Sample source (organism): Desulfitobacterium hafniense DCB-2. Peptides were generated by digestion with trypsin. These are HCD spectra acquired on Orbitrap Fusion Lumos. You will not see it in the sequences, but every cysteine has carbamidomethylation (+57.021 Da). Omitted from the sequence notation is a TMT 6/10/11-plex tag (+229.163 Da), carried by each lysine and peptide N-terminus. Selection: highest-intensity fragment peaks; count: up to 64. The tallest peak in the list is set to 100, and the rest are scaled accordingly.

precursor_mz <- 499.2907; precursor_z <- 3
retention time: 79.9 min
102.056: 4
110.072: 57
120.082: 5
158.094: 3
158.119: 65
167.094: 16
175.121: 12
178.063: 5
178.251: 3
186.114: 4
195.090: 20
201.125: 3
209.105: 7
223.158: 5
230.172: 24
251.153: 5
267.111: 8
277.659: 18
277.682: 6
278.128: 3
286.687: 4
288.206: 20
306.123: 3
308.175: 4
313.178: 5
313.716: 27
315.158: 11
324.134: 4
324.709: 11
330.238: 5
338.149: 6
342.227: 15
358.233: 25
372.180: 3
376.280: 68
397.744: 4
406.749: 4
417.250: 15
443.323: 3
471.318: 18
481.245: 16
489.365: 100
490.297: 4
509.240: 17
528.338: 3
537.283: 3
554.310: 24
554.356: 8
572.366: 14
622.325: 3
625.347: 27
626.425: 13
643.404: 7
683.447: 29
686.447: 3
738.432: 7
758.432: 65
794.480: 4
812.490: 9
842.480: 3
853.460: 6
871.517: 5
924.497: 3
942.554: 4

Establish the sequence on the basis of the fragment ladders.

The precursor ion (m/z 499.2907, charge 3+) has a neutral mass of 1494.850 Da.

y series, reading in from the C-terminus, initial value water plus a proton (19.018):
y1 175.121: +156.103 = R
y2 288.206: +113.085 = L/I
y3 417.250: +129.044 = E
y4 554.310: +137.060 = H
y5 625.347: +71.037 = A
y6 738.432: +113.085 = L/I
y7 853.460: +115.028 = D
y8 924.497: +71.037 = A
How far from the last y ion to MH+? 571.36 = a gap consistent with R + W, after taking off the terminal +229.16

In the b series, reading runs from the N-terminus and begins at a proton (1.007):
b1 358.233: +357.226 = Q with the terminal +229.16
b2 471.318: +113.085 = L/I
b3 572.366: +101.048 = T
b4 643.404: +71.038 = A
b5 758.432: +115.028 = D
b6 871.517: +113.085 = L/I
b7 942.554: +71.037 = A

Spectrum assigned to QLTADIAHELR (calc. 1494.836 Da). Caveat: nothing in these steps tells L from I.

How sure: 99%
Explained peaks: 758.43 b5 | 110.07 imm(H) | 625.35 y5 | 358.23 b1 | 230.17 intact tag | 554.31 y4 | 288.21 y2 | 471.32 b2 | 277.66 y4++ | 417.25 y3 | 572.37 b3 | 175.12 y1 | 554.36 b3-H2O | 643.40 b4 | 738.43 y6 | 853.46 y7 | 338.15 AHE internal | 313.18 y5++ | 871.52 b6 | 330.24 a1 | 102.06 imm(E) | 942.55 b7 | 924.50 y8 | 537.28 y4-NH3 | 443.32 a2 | 158.09 y1-NH3